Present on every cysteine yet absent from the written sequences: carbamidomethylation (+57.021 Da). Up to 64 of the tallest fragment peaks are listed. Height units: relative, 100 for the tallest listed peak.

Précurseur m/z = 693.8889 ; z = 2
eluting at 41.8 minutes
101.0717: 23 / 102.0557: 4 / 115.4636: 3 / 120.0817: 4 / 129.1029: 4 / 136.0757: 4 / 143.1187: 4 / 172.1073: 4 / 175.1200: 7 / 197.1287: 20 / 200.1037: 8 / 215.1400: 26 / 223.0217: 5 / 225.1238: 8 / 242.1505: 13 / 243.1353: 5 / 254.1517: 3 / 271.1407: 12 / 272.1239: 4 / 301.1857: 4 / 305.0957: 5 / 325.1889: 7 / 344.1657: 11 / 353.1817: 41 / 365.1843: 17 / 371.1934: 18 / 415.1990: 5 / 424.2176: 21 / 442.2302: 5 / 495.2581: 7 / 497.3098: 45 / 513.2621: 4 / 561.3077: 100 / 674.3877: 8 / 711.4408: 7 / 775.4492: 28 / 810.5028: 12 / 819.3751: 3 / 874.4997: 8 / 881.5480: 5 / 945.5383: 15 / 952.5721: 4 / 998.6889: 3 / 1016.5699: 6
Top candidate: EIQAAVTIPVM[Oxidation]AK
Confidence: near certain
Theoretical neutral mass: 1385.7588 Da
Error: +3.2 ppm
Explained intensity: 89%
Bond coverage: 8 of 12
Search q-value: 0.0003
Protein's organism: Sordaria macrospora
Order not shown by the fragments: E1-I2, P9-V10, M11-K13
Annotation: 561.3077: y5, 497.3098: y5-CH4SO, 353.1817: b3-H2O, 775.4492: y7, 215.1400: a2, 101.0717: Q immonium, 424.2176: b4-H2O, 197.1287: internal PV, 371.1934: b3, 365.1843: y3, 945.5383: y9, 242.1505: internal IQ, 810.5028: y8-CH4SO, 271.1407: internal QAA, 344.1657: internal PVM[Oxidation], 874.4997: y8, 225.1238: b2-H2O, 200.1037: internal QA, 674.3877: y6, 495.2581: b5-H2O, 711.4408: y7-CH4SO, 1016.5699: y10, 881.5480: y9-CH4SO, 243.1353: b2, 415.1990: internal PVM[Oxidation]A, 442.2302: b4, 129.1029: y1-H2O, 513.2621: b5, 301.1857: y3-CH4SO, 172.1073: internal QA-CO, 102.0557: a1

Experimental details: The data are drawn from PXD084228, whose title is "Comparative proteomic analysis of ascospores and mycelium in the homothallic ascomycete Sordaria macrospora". In terms of species, the sample is from Sordaria macrospora. The study compares the proteomes of wild-type Sordaria macrospora sexual spores (ascospores) and vegetative mycelium to understand spore stress resistance. Three biological replicates per stage were analysed by label-free quantitative LC-MS after gel fractionation of each sample. Proteins were cut into peptides with trypsin. Instrument: Q Exactive HF, HCD.